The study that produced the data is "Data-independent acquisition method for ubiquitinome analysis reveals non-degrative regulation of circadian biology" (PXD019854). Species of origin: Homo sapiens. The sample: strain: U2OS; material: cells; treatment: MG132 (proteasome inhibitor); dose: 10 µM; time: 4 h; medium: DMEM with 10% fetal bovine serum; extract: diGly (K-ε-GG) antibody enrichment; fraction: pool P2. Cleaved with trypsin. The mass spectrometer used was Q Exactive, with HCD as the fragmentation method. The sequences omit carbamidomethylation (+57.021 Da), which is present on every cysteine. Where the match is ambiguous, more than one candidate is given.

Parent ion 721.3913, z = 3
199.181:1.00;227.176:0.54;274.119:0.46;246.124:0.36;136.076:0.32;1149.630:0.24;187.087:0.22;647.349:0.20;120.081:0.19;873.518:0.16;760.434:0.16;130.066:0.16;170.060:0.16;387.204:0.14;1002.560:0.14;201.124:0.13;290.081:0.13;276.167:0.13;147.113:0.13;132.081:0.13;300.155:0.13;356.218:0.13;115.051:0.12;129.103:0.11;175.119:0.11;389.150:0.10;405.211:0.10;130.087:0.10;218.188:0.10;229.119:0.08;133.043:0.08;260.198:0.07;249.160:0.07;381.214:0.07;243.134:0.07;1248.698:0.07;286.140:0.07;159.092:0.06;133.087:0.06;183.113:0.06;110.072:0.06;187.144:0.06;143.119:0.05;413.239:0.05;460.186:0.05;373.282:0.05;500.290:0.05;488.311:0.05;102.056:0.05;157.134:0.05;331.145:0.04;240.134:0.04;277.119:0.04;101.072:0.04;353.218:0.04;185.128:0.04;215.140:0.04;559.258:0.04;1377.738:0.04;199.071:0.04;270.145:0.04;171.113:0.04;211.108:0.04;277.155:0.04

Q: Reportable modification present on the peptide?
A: Yes. Modification list: a diglycine remnant of ubiquitin on K14.

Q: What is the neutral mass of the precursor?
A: The m/z less the proton mass (1.00728), all multiplied by 3, is 2161.152 Da.

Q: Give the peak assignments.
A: 175.119 -> y1 +R | 276.167 -> y2 +T | 405.211 -> y3 +E | 647.349 -> y4 +K(gg) | 760.434 -> y5 +I | 873.518 -> y6 +L | 1002.560 -> y7 +E | 1149.630 -> y8 +F | 1248.698 -> y9 +V | 1377.738 -> y10 +E | 227.176 -> b2 +II | 356.218 -> b3 +E | 387.204 -> y3-H2O | 199.181 -> a2 | 143.119 -> internal-GL-CO | 171.113 -> internal-GL | 201.124 -> internal-EV-CO | 211.108 -> internal-EV-H2O | 215.140 -> internal-IE-CO | 229.119 -> internal-EV | 243.134 -> internal-IE | 277.119 -> internal-FE | 286.140 -> internal-EVG | 290.081 -> internal-CE | 331.145 -> internal-GLC | 389.150 -> internal-CEV | 460.186 -> internal-GLCE | 102.056 -> immonium E | 120.081 -> immonium F | 133.043 -> immonium C(cam)

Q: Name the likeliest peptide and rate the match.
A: IIEVGLCEVFELIK(gg)ETR
Estimated probability: 99%